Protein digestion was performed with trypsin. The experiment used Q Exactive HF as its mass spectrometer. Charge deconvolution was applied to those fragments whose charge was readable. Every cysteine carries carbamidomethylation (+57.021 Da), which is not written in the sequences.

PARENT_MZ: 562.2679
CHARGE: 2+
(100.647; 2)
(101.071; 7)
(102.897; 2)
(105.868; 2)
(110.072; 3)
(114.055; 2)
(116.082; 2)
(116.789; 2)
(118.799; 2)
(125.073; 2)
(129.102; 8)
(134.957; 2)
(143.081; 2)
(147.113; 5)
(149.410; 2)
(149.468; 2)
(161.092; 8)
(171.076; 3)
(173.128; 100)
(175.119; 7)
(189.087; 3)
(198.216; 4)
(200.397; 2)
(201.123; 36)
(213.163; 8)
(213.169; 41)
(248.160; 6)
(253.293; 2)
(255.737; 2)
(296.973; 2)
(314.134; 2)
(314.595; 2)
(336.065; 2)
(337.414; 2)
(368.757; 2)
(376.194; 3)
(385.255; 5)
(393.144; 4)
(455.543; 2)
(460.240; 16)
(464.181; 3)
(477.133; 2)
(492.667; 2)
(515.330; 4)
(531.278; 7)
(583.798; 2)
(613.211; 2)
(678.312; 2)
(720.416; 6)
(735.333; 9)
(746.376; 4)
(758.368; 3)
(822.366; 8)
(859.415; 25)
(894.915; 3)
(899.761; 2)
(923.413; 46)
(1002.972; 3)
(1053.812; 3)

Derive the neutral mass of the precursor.
1122.521 Da, obtained as 2 × (m/z − 1.00728).

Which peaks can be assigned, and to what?
y1+ +K: 147.11
y2+ +T: 248.16
y4+ +PD: 460.24
y5+ +A: 531.28
y6+ +M[Oxidation]: 678.31
y7+ +G: 735.33
y8+ +S: 822.37
y9+ +T: 923.41
b2+ +TV: 201.12
y1-H2O+: 129.10
y8-CH4SO+: 758.37
y9-CH4SO+: 859.42
a2+: 173.13
int. TS-CO: 161.09
int. TS-H2O: 171.08
int. TS: 189.09
int. PDT: 314.13
int. TSGM[Oxidation]: 393.14

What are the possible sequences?
TVTSGM[Oxidation]APDTK
Chance of being right: 99%

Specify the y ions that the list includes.
y1, y2, y4, y5, y6, y7, y8 and y9.

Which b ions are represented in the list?
b2.

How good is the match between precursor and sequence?
The error is -1.3 ppm relative to the theoretical m/z of 562.2686.